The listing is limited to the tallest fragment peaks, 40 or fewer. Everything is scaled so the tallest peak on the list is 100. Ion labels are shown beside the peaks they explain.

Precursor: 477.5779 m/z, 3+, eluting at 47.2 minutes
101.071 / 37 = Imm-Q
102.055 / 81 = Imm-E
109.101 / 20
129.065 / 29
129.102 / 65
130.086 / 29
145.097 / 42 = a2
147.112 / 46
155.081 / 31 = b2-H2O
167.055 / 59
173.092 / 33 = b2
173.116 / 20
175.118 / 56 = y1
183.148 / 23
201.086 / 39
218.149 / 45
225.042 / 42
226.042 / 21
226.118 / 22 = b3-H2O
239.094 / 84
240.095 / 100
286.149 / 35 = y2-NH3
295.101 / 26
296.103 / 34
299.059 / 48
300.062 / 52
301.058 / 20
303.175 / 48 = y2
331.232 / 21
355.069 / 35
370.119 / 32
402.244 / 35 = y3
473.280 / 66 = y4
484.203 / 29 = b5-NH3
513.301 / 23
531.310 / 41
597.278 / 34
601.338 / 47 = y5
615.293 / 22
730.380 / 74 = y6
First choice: ATAEQTVEQAVQR
Estimated confidence: 0.99
Precursor mass error: -3.0 ppm; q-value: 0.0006; Measured neutral mass: 1429.712 Da; Stretches of unproven order: A1-T2, A3-V7

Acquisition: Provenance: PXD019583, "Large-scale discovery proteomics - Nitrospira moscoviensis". Sample from Nitrospira moscoviensis. Recorded for this sample: run type: fraction series; strain: M-1; genome: NZ_CP011801.1; material: cells; medium: NOB mineral salts medium with nitrite; setting: membrane bioreactor, steady state; extract: soluble protein fraction, high pH reversed-phase fractionated; fraction: high pH fraction 2. Proteins were subjected to digestion with trypsin. Instrument of acquisition: Q Exactive.